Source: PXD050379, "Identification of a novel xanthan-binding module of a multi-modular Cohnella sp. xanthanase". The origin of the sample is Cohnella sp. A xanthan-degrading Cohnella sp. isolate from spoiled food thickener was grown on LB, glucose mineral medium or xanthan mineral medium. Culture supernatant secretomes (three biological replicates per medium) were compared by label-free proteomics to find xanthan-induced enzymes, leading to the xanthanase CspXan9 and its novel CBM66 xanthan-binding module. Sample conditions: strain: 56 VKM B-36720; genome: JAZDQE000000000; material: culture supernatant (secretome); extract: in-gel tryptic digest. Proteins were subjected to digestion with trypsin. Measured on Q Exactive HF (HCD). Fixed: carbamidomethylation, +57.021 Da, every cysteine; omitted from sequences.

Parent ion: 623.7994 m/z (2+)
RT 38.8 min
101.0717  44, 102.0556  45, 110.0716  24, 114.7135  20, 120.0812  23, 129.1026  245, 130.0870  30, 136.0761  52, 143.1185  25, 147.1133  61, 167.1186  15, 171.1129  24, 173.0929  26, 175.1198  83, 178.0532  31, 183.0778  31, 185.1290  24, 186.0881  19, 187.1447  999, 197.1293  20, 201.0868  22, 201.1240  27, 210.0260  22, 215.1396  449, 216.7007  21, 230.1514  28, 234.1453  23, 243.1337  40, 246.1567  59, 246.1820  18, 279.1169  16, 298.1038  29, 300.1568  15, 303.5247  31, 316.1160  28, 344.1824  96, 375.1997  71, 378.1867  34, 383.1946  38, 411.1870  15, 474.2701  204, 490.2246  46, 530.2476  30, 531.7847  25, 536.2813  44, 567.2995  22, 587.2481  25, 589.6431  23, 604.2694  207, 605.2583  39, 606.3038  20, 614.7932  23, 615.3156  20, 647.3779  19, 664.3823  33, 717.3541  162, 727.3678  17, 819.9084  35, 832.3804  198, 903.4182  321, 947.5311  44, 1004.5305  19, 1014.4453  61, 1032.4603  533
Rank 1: TIEADINDEAR (very strong, 99%)
PTMs: none
Formula: C50H83N15O22
Protein: SDR family oxidoreductase (KB449_33415, A0ABT6TSR4)
Measured neutral mass: 1245.584 Da
Order taken from the database: T1-I2
Peak identities: 102.0556 [E immonium] | 173.0929 [internal-EA-CO] | 175.1198 [y1+] | 183.0778 [internal-EA-H2O] | 187.1447 [a2+] | 197.1293 [b2-H2O+] | 201.0868 [internal-EA] | 215.1396 [b2+] | 243.1337 [internal-IE] | 246.1567 [y2+] | 298.1038 [internal-EAD-H2O] | 300.1568 [internal-ADI] | 316.1160 [internal-EAD] | 344.1824 [b3+] | 375.1997 [y3+] | 490.2246 [y4+] | 530.2476 [b5+] | 587.2481 [y5-NH3+] | 604.2694 [y5+] | 614.7932 [prec-H2O++] | 717.3541 [y6+] | 832.3804 [y7+] | 903.4182 [y8+] | 1014.4453 [y9-H2O+] | 1032.4603 [y9+]